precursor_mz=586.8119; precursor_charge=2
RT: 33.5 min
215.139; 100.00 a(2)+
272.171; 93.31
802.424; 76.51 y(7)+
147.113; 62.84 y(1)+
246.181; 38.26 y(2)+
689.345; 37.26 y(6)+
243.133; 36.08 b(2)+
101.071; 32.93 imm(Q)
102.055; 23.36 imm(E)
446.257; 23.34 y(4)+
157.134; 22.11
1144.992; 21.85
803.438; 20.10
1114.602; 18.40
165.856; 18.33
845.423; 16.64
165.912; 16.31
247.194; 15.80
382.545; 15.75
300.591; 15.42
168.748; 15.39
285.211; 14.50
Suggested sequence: LEQLNEAEVK - 99%
Modifications: none
Bond coverage: 6 of 9
Measured neutral mass: 1171.609 Da
Residues whose order the peaks leave open: L1-E2, N5-E6, A7-E8

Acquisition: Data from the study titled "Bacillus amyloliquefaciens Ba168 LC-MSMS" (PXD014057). The sample under study is from Bacillus amyloliquefaciens. Peptides were generated by digestion with trypsin. Spectra were acquired on Q Exactive.